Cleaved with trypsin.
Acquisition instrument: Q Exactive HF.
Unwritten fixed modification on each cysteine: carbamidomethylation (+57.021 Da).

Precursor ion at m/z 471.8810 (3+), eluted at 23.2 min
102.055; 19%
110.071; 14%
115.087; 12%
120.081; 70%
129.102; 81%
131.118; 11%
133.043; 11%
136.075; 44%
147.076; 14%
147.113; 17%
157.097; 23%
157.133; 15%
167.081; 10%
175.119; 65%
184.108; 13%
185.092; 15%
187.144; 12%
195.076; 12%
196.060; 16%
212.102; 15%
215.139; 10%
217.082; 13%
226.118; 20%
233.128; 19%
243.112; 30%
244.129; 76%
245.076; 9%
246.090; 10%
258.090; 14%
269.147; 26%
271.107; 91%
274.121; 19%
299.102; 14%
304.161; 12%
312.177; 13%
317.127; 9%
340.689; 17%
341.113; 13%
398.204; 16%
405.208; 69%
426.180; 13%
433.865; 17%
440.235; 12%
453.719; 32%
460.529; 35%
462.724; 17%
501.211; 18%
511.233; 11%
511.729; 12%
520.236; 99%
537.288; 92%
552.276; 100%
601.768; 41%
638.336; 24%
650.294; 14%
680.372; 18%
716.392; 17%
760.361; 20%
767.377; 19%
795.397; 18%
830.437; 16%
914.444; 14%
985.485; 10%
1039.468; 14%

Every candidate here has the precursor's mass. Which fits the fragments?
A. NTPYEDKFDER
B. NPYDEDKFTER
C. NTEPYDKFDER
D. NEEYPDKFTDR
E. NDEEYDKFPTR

The answer is NPYDEDKFTER, option B. Counting the matched b and y ions gives 3 for A, 14 for B, 3 for C, 2 for D and 2 for E.

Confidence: confident, 99%
Annotation: {"102.06": "immonium E", "120.08": "immonium F", "136.08": "immonium Y", "175.12": "y1+", "184.11": "a2+", "195.08": "b2-NH3+", "212.10": "b2+", "217.08": "internal DE-CO", "244.13": "internal DK", "245.08": "internal DE", "304.16": "y2+", "340.69": "y5++", "398.20": "y6++", "405.21": "y3+", "433.87": "y10+++", "453.72": "y7-H2O++", "462.72": "y7++", "511.23": "y8-H2O++", "511.73": "y8-NH3++", "520.24": "y8++", "552.28": "y4+", "601.77": "y9++", "650.29": "y10++", "680.37": "y5+", "795.40": "y6+", "1039.47": "y8+"}